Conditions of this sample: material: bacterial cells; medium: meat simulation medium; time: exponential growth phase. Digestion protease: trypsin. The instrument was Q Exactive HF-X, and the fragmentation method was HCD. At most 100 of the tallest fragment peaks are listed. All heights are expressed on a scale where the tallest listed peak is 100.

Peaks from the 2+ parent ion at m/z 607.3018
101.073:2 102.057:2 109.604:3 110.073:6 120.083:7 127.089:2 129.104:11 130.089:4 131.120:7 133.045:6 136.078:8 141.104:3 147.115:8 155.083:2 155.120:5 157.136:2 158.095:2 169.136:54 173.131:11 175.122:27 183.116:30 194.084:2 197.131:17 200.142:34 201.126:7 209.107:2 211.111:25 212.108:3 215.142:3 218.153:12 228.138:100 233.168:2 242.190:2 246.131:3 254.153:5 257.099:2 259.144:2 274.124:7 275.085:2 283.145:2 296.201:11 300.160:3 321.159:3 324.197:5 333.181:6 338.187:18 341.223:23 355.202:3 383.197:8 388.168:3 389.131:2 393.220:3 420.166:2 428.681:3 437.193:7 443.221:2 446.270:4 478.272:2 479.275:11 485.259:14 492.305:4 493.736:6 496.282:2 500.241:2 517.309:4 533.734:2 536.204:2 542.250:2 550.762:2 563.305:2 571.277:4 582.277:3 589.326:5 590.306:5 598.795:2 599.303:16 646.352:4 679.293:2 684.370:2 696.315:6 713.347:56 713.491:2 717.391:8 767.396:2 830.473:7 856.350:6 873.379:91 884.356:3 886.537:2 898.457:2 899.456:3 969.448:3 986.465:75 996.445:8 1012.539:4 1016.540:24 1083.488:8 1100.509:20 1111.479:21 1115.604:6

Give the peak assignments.
m/z 175.122: y1
m/z 338.187: y2
m/z 485.259: y3
m/z 599.303: y4
m/z 713.347: y5
m/z 873.379: y6
m/z 437.193: y6++
m/z 986.465: y7
m/z 493.736: y7++
m/z 1100.509: y8
m/z 550.762: y8++
m/z 228.138: b2
m/z 341.223: b3
m/z 158.095: y1-NH3
m/z 321.159: y2-NH3
m/z 582.277: y4-NH3
m/z 696.315: y5-NH3
m/z 856.350: y6-NH3
m/z 428.681: y6-NH3++
m/z 969.448: y7-NH3
m/z 1083.488: y8-NH3
m/z 542.250: y8-NH3++
m/z 211.111: b2-NH3
m/z 324.197: b3-NH3
m/z 200.142: a2
m/z 246.131: int. LC[Carbamidomethyl]-CO
m/z 274.124: int. LC[Carbamidomethyl]
m/z 275.085: int. C[Carbamidomethyl]N
m/z 388.168: int. NLC[Carbamidomethyl]
m/z 389.131: int. C[Carbamidomethyl]NN
m/z 536.204: int. C[Carbamidomethyl]NNF
m/z 120.083: imm. F
m/z 133.045: imm. C(cam)
m/z 136.078: imm. Y

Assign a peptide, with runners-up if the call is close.
LNLC[Carbamidomethyl]NNFYR - near certain, 99%

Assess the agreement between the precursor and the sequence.
m/z calculated: 607.2928. Resulting error: +14.9 ppm.